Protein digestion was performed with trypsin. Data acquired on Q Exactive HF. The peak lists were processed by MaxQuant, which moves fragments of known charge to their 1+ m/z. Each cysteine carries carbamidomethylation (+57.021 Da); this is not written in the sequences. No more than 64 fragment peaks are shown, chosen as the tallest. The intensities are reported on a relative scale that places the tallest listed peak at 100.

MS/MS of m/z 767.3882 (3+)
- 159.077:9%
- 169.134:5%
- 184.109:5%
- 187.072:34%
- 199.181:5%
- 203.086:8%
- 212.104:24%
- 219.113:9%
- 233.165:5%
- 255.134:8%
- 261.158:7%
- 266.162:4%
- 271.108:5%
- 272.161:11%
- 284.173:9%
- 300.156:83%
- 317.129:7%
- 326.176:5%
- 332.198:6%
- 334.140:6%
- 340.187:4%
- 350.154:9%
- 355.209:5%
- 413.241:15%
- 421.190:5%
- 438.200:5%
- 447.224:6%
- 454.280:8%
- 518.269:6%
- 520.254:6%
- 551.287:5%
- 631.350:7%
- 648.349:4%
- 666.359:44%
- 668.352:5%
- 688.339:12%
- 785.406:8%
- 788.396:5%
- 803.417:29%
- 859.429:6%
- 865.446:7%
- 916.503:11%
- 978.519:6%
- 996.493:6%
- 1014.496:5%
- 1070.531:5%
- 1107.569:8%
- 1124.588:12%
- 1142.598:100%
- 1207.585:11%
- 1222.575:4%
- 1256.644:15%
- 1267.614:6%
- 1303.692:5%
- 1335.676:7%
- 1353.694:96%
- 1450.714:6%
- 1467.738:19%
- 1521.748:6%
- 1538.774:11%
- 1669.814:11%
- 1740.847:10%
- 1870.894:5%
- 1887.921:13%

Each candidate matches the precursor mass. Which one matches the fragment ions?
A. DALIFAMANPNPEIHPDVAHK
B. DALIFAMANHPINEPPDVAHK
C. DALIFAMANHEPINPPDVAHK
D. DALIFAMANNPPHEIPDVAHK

A

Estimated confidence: confident
Assignments: 159.077 -> a2; 184.109 -> NP-CO internal; 187.072 -> b2; 203.086 -> AM internal; 212.104 -> NP internal; 219.113 -> FA internal; 233.165 -> IF-CO internal; 261.158 -> IF internal; 266.162 -> y2-H2O; 272.161 -> a3; 284.173 -> y2; 300.156 -> b3; 317.129 -> MAN internal; 332.198 -> IFA internal; 340.187 -> PEI internal; 350.154 -> FAM internal; 355.209 -> y3; 413.241 -> b4; 421.190 -> FAMA internal; 438.200 -> PNPE internal; 454.280 -> y4; 520.254 -> PDVAH internal; 551.287 -> PNPEI internal; 631.350 -> b6; 648.349 -> y6-H2O; 666.359 -> y6; 668.352 -> y12-H2O++; 688.339 -> PNPEIH internal; 785.406 -> y7-H2O; 803.417 -> y7; 916.503 -> y8; 1124.588 -> y10-H2O; 1142.598 -> y10; 1256.644 -> y11; 1335.676 -> y12-H2O; 1353.694 -> y12; 1450.714 -> y13-NH3; 1467.738 -> y13; 1521.748 -> y14-NH3; 1538.774 -> y14; 1669.814 -> y15; 1740.847 -> y16; 1870.894 -> y17-NH3; 1887.921 -> y17